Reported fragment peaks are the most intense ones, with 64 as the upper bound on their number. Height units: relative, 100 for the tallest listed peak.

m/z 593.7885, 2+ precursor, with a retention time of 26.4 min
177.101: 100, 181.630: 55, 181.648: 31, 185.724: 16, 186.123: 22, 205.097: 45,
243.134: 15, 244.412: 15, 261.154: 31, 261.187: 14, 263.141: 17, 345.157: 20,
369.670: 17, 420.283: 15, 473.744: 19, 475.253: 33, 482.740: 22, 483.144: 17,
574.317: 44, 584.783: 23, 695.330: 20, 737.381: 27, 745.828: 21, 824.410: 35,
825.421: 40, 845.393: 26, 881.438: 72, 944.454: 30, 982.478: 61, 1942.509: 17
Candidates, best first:
* GFTGSYVDVNK [very strong, 99%]
Mods: none; Molecular formula: C53H79N13O18; Explained intensity: 56%; Backbone bonds with an ion: 7 of 10; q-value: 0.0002; Species: Saccharomyces cerevisiae; Precursor neutral mass: 1185.562 Da
Matched peaks: 177.101: a2, 205.097: b2, 261.154: y2, 345.157: b4-18, 475.253: y4, 482.740: y9-18^2, 574.317: y5, 584.783: precursor-18^2, 737.381: y6, 824.410: y7, 881.438: y8, 982.478: y9

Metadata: Source organism: Saccharomyces cerevisiae. The sample: strain: BY4741; material: isolated vacuoles; genotype: wild type; time: stationary phase. Proteolysis: trypsin. Fragmentation: HCD; instrument: Orbitrap Eclipse.